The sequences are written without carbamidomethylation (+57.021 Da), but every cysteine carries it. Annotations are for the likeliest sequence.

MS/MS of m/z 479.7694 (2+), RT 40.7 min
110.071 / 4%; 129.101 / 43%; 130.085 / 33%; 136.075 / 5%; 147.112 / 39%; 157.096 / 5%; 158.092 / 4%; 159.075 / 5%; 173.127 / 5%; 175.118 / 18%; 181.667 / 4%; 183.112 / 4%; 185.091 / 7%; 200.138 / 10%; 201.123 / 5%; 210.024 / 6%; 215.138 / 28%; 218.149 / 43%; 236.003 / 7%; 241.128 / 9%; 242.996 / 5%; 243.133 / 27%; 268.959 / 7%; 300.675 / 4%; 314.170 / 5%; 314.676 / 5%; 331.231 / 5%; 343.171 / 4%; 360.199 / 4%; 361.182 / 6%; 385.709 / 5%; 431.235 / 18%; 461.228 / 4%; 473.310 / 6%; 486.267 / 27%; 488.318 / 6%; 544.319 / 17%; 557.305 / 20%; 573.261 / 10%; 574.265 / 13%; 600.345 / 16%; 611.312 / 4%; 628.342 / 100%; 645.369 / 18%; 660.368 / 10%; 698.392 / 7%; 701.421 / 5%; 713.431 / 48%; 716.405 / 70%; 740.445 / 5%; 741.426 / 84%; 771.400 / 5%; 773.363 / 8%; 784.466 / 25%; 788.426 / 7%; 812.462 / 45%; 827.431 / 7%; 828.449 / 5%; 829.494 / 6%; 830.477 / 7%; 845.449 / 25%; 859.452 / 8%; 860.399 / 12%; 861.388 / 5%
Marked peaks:
y1-17 158.092
y1 175.118
a2 215.138
b2 243.133
b3 314.170
y6-17^2 314.676
y3-17 343.171
y3 360.199
y4 431.235
y5 544.319
y6-17 628.342
y6 645.369
y7-18 698.392
y7 716.405
y8-18 827.431
y8 845.449
What it could be: {"IEATIANAR": "very high"}
Monoisotopic mass: 957.5243 Da; Mass error: -0.1 ppm; Intensity explained: 35%; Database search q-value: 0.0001; Measured neutral mass: 957.524 Da
Likely also present: TRLDAALAK, 2+, precursor 479.79. Ions: y1 147.112, y2 218.149, y3 331.231, y5 473.310, b4 486.267, b5 557.305, y7 701.421, b7 741.426, b8 812.462

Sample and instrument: This sample is of Mycobacterium tuberculosis H37Rv origin. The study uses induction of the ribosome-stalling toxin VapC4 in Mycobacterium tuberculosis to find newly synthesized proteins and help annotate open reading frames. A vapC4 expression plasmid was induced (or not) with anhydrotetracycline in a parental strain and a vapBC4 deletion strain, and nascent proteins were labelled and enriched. Enzyme: trypsin. The instrument used was Orbitrap Eclipse.